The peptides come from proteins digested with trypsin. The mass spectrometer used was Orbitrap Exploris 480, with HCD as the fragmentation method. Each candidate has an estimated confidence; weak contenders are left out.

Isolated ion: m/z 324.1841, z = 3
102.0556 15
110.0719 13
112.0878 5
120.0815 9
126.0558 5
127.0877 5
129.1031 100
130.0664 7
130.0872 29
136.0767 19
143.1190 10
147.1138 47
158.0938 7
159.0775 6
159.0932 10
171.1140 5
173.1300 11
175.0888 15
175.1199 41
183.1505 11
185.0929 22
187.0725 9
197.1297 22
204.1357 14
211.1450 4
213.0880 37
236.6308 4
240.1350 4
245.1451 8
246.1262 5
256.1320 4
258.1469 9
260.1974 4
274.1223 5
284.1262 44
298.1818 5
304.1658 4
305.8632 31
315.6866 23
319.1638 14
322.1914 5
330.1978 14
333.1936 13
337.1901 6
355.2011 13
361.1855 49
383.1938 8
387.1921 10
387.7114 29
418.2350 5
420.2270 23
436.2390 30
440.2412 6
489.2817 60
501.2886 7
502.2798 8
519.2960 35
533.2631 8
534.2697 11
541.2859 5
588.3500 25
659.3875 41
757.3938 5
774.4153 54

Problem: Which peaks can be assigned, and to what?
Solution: 175.1199 (y_1 +R), 304.1658 (y_2 +E), 361.1855 (y_3 +G), 489.2817 (y_4 +K), 245.1451 (y_4++), 588.3500 (y_5 +V), 659.3875 (y_6 +A), 330.1978 (y_6++), 774.4153 (y_7 +D), 387.7114 (y_7++), 436.2390 (y_8++ +P), 197.1297 (b_2 +VP), 383.1938 (b_4 +DA), 158.0938 (y_1-NH3), 236.6308 (y_4-NH3++), 757.3938 (y_7-NH3), 355.2011 (a_4), 284.1262 (int PDA), 102.0556 (imm. E), 112.0878 (imm. R-NH3)

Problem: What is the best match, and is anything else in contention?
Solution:
1. VPDAVKGER 0.99

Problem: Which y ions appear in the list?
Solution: y1, y2, y3, y4, y5, y6, y7 and y8.

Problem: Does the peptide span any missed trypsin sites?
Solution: 1 left uncut: after K6.

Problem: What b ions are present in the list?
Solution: b2 and b4.